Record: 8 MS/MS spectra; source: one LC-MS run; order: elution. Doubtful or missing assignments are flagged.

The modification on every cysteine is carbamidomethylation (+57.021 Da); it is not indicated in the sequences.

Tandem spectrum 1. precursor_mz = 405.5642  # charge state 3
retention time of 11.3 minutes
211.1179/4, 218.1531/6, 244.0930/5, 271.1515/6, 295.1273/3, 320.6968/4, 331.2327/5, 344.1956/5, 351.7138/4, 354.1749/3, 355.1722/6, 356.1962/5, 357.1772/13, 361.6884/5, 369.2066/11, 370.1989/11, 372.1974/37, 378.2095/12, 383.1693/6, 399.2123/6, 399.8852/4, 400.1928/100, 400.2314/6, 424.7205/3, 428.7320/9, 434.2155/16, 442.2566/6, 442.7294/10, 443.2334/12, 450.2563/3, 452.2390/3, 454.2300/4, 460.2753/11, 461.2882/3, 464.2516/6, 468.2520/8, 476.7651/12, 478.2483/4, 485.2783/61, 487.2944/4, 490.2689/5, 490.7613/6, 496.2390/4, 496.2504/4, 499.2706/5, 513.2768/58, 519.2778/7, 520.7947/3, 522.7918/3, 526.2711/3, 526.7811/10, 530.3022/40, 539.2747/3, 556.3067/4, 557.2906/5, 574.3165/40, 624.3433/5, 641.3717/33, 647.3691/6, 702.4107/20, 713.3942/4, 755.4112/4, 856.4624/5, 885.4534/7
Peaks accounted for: 218.1531 [y2+ +AK], 331.2327 [y3+ +I], 460.2753 [y4+ +E], 574.3165 [y5+ +N], 702.4107 [y6+ +K], 351.7138 [y6++], 271.1515 [b2+ +RN], 400.1928 [b3+ +E], 513.2768 [b4+ +L], 641.3717 [b5+ +K], 755.4112 [b6+ +N], 378.2095 [b6++], 442.7294 [b7++ +E], 499.2706 [b8++ +I], 556.3067 [y5-H2O+], 557.2906 [y5-NH3+], 520.7947 [y9-H2O++], 383.1693 [b3-NH3+], 496.2504 [b4-NH3+], 624.3433 [b5-NH3+], 369.2066 [b6-H2O++], 434.2155 [b7-NH3++], 490.2689 [b8-H2O++], 490.7613 [b8-NH3++], 526.2711 [b9-NH3++], 372.1974 [a3+], 485.2783 [a4+], 399.8852 [precursor-NH3+++], 244.0930 [int NE], 357.1772 [int NEL]
Peptide: RNELKNEIAK (prob. 99%)
Residues the ladder does not order: R1-N2, A9-K10

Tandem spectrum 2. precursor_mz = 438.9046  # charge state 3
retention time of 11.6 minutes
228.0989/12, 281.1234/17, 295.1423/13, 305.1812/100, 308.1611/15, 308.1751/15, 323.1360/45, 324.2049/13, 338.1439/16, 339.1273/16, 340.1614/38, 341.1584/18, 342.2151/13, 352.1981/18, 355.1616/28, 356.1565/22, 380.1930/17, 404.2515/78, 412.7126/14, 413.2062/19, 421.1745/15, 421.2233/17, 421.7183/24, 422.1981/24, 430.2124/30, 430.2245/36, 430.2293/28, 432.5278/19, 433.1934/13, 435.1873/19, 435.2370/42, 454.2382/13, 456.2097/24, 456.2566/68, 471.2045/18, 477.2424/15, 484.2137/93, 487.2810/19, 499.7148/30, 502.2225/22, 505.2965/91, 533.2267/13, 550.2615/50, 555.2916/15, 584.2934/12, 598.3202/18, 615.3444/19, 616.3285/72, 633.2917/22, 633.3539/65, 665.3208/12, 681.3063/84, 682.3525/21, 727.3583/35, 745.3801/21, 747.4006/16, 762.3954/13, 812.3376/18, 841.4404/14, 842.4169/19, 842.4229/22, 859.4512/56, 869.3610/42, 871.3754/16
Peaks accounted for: 305.1812 [y3+ +TGK], 404.2515 [y4+ +V], 505.2965 [y5+ +T], 633.3539 [y6+ +Q], 762.3954 [y7+ +E], 859.4512 [y8+ +P], 430.2293 [y8++], 456.2566 [b4+], 682.3525 [b6+ +PE], 487.2810 [y5-H2O+], 615.3444 [y6-H2O+], 616.3285 [y6-NH3+], 308.1751 [y6-H2O++], 745.3801 [y7-NH3+], 841.4404 [y8-H2O+], 842.4229 [y8-NH3+], 421.2233 [y8-H2O++], 421.7183 [y8-NH3++], 340.1614 [b3-NH3+], 665.3208 [b6-NH3+], 342.2151 [int NKV], 355.1616 [int PEQ], 456.2097 [int PEQT]
Peptide: NNKVPEQTVTGK (prob. 99%)
Residues the ladder does not order: N1-V4, T10-K12
Probably co-isolated: QSTGAGMMDCKK, 3+, precursor 438.52. Ions: 435.2370 [y3+], 502.2225 [b6+], 550.2615 [y4+], 681.3063 [y5+], 869.3610 [y7+]

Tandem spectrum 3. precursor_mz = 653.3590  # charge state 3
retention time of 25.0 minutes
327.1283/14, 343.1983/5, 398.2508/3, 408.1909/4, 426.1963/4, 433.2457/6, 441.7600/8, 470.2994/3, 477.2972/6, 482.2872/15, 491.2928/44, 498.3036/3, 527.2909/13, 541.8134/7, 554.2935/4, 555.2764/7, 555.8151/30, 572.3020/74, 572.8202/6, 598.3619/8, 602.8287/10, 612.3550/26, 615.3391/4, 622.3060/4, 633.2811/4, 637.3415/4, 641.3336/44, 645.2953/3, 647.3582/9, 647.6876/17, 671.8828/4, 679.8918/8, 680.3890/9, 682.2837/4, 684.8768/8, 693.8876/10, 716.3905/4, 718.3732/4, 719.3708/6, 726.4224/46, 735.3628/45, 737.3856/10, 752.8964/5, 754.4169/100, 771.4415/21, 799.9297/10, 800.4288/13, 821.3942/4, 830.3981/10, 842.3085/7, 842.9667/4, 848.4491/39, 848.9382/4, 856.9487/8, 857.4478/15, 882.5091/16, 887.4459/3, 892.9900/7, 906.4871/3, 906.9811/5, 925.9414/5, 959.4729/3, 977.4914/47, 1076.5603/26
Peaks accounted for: 572.3020 [y5+], 735.3628 [y6+ +Y], 848.4491 [y7+ +L], 977.4914 [y8+ +E], 1076.5603 [y9+ +V], 602.8287 [y10++ +K], 716.3905 [y12++ +NI], 398.2508 [b3+ +LRQ], 527.2909 [b4+ +E], 641.3336 [b5+ +N], 754.4169 [b6+ +I], 882.5091 [b7+ +K], 441.7600 [b7++], 491.2928 [b8++ +V], 555.8151 [b9++ +E], 612.3550 [b10++ +L], 693.8876 [b11++ +Y], 799.9297 [b13++ +PD], 856.9487 [b14++ +N], 906.4871 [b15++ +V], 343.1983 [y3-NH3+], 554.2935 [y5-H2O+], 555.2764 [y5-NH3+], 959.4729 [y8-H2O+], 737.3856 [b6-NH3+], 433.2457 [b7-NH3++], 482.2872 [b8-H2O++], 684.8768 [b11-H2O++], 726.4224 [a6+], 647.3582 [precursor-H2O+++], 647.6876 [precursor-NH3+++], 327.1283 [int PDN], 426.1963 [int PDNV], 800.4288 [b13++ 13C], 857.4478 [b14++ 13C], 906.9811 [b15++ 13C]
Peptide: LRQENIKVELYPDNVK (prob. 99%)
Residues the ladder does not order: L1-Q3, P12-D13

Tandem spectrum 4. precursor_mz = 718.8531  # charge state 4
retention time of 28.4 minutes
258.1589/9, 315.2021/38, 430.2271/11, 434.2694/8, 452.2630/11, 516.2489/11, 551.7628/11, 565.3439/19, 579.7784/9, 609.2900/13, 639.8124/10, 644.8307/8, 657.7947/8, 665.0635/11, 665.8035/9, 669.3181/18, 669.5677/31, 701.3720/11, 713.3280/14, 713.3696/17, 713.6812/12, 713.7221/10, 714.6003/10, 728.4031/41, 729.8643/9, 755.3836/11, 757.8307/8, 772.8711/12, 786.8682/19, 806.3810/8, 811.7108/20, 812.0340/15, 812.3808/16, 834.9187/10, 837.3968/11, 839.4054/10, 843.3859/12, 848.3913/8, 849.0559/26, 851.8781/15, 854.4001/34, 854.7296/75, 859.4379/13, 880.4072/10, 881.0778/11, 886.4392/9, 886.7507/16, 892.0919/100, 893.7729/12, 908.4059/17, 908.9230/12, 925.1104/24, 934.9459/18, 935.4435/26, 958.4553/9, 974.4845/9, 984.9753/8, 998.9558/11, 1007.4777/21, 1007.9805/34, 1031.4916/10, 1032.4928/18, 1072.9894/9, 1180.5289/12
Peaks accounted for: 315.2021 [y3+ +PAK], 452.2630 [y4+ +H], 565.3439 [y5+ +L], 728.4031 [y6+ +Y], 859.4379 [y7+ +M], 430.2271 [y7++], 974.4845 [y8+ +D], 1031.4916 [y9+ +G], 516.2489 [y9++], 551.7628 [y10++ +A], 729.8643 [y13++ +ELN], 811.7108 [y21+++], 854.4001 [y22+++ +Q], 892.0919 [y23+++ +I], 669.3181 [y23++++], 925.1104 [y24+++ +V], 1007.4777 [b18++], 1072.9894 [b19++ +M], 786.8682 [y14-NH3++], 998.9558 [b18-NH3++], 714.6003 [precursor-NH3++++], 669.5677 [y23++++ 13C], 854.7296 [y22+++ 13C], 1007.9805 [b18++ 13C]
Peptide: VVIQEDGERKEMELNAGDMYLHPAK (prob. 99%)
Residues the ladder does not order: E5-M12, E13-N15, P23-K25

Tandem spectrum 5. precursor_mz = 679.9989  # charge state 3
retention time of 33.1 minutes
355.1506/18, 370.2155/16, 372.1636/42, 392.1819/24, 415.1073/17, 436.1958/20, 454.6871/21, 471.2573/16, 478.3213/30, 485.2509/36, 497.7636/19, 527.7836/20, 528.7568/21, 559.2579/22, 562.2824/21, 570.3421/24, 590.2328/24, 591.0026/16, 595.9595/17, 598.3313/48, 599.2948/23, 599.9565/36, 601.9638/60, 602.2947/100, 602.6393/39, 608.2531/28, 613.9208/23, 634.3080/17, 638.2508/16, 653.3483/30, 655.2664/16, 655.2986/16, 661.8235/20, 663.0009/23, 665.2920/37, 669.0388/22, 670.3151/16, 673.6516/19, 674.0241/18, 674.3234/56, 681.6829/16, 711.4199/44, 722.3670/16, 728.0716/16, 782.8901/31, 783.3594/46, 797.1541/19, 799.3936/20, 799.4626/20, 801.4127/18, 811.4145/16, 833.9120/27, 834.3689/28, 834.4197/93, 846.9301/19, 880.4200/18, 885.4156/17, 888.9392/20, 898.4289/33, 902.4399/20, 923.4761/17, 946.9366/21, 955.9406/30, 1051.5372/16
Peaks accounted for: 783.3594 [y7+], 392.1819 [y7++], 833.9120 [y15++], 902.4399 [y16++ +H], 601.9638 [y16+++], 372.1636 [b3+ +SFH], 485.2509 [b4+ +L], 598.3313 [b5+ +L], 711.4199 [b6+ +I], 527.7836 [b9++ +IDD], 888.9392 [b16++], 880.4200 [b16-NH3++], 674.3234 [precursor-NH3+++], 602.2947 [y16+++ 13C]
Peptide: SFHLLIIDDNSPDHTADK (prob. 90%)
Residues the ladder does not order: S1-F2, I7-D9, N10-S11, P12-A16, D17-K18

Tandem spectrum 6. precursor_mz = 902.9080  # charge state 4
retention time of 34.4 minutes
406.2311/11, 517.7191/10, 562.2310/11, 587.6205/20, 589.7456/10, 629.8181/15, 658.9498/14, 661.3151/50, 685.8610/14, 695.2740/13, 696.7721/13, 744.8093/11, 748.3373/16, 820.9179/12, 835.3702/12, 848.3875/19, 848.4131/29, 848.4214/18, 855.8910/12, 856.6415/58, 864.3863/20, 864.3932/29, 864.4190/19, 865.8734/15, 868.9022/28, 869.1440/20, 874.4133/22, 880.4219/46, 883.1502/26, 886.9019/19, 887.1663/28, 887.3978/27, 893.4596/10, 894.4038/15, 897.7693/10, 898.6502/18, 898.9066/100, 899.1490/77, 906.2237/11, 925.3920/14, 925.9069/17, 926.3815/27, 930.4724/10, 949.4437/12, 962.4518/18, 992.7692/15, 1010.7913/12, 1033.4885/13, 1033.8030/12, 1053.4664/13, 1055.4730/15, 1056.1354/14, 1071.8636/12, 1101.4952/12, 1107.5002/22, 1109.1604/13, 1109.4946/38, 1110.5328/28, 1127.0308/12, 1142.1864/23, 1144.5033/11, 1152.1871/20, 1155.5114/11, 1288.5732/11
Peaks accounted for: 949.4437 [y8+], 661.3151 [y11++ +PM(+15.99)K], 880.4219 [y15++], 1110.5328 [y19++], 1109.1604 [y28+++], 562.2310 [b4+], 926.3815 [b7+ +YSN], 695.2740 [b11++], 744.8093 [b12++ +V], 925.3920 [b15++ +DFV], 1144.5033 [b19++], 887.3978 [b22+++ +PM(+15.99)K], 848.4214 [y15-CH4SO++], 886.9019 [precursor-CH4SO++++], 898.6502 [precursor-NH3++++], 1109.4946 [y28+++ 13C]
Peptide: WPYDYSNPNHDVDFVPQNVPM(+15.99)KEGEEVLHH (prob. 90%)
Residues the ladder does not order: W1-P2, Y3-D4, Y5-N7, P8-D11, D13-V15, P16-V19, P20-K22, E23-H30

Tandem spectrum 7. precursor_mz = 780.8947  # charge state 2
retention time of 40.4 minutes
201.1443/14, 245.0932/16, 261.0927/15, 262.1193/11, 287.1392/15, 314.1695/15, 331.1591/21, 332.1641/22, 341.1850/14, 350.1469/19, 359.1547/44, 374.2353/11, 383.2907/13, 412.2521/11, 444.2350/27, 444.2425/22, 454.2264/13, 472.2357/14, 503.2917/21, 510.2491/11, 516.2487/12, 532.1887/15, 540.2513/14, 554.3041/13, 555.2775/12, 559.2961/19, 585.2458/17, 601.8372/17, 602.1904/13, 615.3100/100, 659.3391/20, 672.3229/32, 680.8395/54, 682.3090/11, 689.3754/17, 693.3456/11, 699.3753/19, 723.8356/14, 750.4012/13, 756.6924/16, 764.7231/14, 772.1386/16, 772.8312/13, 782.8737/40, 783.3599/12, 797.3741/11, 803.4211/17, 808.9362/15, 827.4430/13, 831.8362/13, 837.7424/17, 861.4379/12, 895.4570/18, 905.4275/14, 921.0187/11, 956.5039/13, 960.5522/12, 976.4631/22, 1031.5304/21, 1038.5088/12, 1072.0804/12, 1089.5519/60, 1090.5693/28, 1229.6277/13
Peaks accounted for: 559.2961 [y5+], 803.4211 [y7+ +MI], 1031.5304 [y9+ +LD], 1229.6277 [y11+ +PT], 680.8395 [y12++ +M], 332.1641 [b3+ +SIM], 672.3229 [y12-NH3++]
Peptide: SIMPTLDMIGVNNR (prob. 90%)
Residues the ladder does not order: S1-I2, P4-T5, L6-D7, M8-I9, G10-R14

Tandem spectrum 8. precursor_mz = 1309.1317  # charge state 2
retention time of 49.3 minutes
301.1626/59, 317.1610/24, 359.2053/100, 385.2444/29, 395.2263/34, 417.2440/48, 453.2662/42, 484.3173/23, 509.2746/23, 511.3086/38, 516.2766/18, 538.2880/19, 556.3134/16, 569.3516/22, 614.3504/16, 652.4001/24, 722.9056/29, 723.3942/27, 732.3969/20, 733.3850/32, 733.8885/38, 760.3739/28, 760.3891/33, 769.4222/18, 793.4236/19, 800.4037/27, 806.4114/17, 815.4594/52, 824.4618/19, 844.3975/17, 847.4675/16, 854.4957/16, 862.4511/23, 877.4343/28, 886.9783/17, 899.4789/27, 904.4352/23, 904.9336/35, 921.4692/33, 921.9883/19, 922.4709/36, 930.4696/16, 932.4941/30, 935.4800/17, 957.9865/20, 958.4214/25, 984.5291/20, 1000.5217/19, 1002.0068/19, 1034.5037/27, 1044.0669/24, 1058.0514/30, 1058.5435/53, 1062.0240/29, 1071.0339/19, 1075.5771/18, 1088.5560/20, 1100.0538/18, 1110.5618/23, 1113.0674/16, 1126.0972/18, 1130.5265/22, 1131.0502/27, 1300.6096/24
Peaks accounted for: 509.2746 [y5+], 844.3975 [y8+ +GYD], 958.4214 [y10+ +GG], 385.2444 [b4+], 484.3173 [b5+ +V], 652.4001 [b7-H2O+], 1300.6096 [precursor-NH3++]
Peptide: ASLIVSVGADFLGDWQGGGYDAGYAK (prob. 60%)

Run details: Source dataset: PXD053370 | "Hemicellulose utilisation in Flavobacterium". The sample originates from Flavobacterium sp. F52. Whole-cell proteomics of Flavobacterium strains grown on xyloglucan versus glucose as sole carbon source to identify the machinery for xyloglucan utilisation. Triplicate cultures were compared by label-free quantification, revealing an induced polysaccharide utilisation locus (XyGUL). The sample: strain: DSM2064 (UW101); material: whole cells; medium: minimal A medium with glucose. Digestion of the proteins employed trypsin. Run on Orbitrap Fusion.